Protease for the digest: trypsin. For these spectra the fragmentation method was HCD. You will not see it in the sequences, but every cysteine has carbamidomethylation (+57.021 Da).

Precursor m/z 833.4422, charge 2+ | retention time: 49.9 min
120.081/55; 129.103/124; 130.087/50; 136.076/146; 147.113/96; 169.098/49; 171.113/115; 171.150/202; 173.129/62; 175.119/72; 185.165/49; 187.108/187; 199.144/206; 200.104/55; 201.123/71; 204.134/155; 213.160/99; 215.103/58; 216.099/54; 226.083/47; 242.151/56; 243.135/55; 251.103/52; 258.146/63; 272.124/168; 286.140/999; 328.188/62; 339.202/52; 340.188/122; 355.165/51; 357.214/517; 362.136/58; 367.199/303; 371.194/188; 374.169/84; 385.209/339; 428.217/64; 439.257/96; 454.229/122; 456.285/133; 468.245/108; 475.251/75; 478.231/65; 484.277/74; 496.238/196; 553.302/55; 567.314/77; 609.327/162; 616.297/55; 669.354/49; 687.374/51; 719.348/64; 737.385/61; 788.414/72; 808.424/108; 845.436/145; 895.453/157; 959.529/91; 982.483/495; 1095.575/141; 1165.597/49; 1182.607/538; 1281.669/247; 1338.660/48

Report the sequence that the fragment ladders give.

A neutral mass of 1664.870 Da follows from the precursor at m/z 833.4422 with charge 2+.

y series, read from the C-terminus, beginning at water plus a proton (19.018):
y1 147.113: +128.095 = K
y2 204.134: +57.021 = G
y3 367.199: +163.065 = Y
y4 496.238: +129.039 = E
y5 609.327: +113.089 = L/I
y6 737.385: +128.058 = Q
y7 808.424: +71.039 = A
y8 895.453: +87.029 = S
y9 982.483: +87.030 = S
y10 1095.575: +113.092 = L/I
y11 1182.607: +87.032 = S
y12 1281.669: +99.062 = V
Final y -> MH+: 384.21 = a gap, left open

b series, read from the N-terminus, starting from a proton (1.007):
b2 171.113: +170.106 = a gap, perhaps A + V, or G + L/I
b3 286.140: +115.027 = D
b4 385.209: +99.069 = V
b5 484.277: +99.068 = V

What the steps support is [170.106]DVVSLSSAQLEYGK; they leave the rest open. L stands for leucine or isoleucine, which have the same mass.

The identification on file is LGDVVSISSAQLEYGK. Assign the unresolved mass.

The gap of 170.106 is LG, calculated 170.106.
Its calculated mass is 1664.862 Da, and the precursor gives 1664.870.

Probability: 99%
Matched peaks: 129.10 y1-H2O; 130.09 y1-NH3; 136.08 immonium Y; 147.11 y1; 171.11 b2; 173.13 internal-SI-CO; 187.11 y2-NH3; 200.10 internal-AQ; 201.12 internal-SI; 204.13 y2; 215.10 internal-DV; 242.15 internal-QL; 243.14 internal-LE; 258.15 a3; 272.12 internal-GDV; 286.14 b3; 357.21 a4; 367.20 y3; 371.19 internal-QLE; 374.17 internal-SSAQ; 385.21 b4; 456.29 a5; 478.23 y4-H2O; 484.28 b5; 496.24 y4; 553.30 b6-H2O; 609.33 y5; 737.39 y6; 808.42 y7; 895.45 y8; 982.48 y9; 1095.58 y10; 1182.61 y11; 1281.67 y12
Further peaks fit a co-eluting peptide: VVEYSELGAELAEQK [z=2] - 199.14 b2; 328.19 b3; 475.25 y4; 788.41 y7; 845.44 y8